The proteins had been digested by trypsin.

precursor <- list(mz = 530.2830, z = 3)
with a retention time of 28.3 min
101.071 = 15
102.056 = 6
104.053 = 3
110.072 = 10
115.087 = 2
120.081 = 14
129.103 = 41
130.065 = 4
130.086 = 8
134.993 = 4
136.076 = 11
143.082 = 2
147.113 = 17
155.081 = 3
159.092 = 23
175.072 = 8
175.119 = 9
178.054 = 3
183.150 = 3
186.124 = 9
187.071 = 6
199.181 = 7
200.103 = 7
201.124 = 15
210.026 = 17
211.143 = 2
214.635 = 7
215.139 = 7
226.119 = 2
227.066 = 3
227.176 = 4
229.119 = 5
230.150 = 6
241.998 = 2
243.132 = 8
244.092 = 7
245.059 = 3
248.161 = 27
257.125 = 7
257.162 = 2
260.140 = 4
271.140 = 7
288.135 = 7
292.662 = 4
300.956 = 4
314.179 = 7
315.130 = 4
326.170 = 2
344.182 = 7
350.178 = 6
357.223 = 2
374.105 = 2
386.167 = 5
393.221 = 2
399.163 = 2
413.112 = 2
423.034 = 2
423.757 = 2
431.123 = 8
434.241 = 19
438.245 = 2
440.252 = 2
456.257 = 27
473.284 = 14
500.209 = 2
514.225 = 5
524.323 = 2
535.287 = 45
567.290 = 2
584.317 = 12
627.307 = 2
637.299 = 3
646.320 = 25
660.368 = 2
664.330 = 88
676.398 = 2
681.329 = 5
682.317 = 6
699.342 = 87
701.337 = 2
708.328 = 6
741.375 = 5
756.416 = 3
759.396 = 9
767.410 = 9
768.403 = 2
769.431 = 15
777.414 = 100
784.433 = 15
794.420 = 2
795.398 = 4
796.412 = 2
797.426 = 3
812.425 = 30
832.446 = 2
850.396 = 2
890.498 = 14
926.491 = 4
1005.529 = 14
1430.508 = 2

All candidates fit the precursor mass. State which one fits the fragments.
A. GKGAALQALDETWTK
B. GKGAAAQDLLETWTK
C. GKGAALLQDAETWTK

GKGAAAQDLLETWTK, listed as B. In terms of matched b and y ions, the counts are 7 for A, 17 for B and 8 for C.

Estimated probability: 0.99
Matched peaks:
777.414 y6
664.330 y5
699.342 b8
535.287 y4
129.103 y1-H2O
812.425 b9
248.161 y2
456.257 b6
646.320 y5-H2O
159.092 immonium W
434.241 y3
147.113 y1
101.071 immonium Q
784.433 a9
201.124 int(DL-CO)
890.498 y7
1005.529 y8
584.317 b7
186.124 b2
243.132 int(LE)
130.086 y1-NH3
288.135 int(TW)
215.139 int(LE-CO)
200.103 int(AQ)
271.140 int(AAQ)
244.092 int(QD)
344.182 int(LET)
314.179 b4
199.181 int(LL-CO)
682.317 b8-NH3
102.056 immonium E
350.178 b8²⁺
230.150 y2-H2O
681.329 b8-H2O
386.167 int(AAQD)
229.119 int(DL)
315.130 int(AQD)
795.398 b9-NH3
260.140 int(TW-CO)
227.176 int(LL)
292.662 b7²⁺
794.420 b9-H2O
567.290 y9²⁺
143.082 int(AA)
257.162 int(KGA)
326.170 int(LET-H2O)
115.087 int(AA-CO)
226.119 b3-NH3
438.245 b6-H2O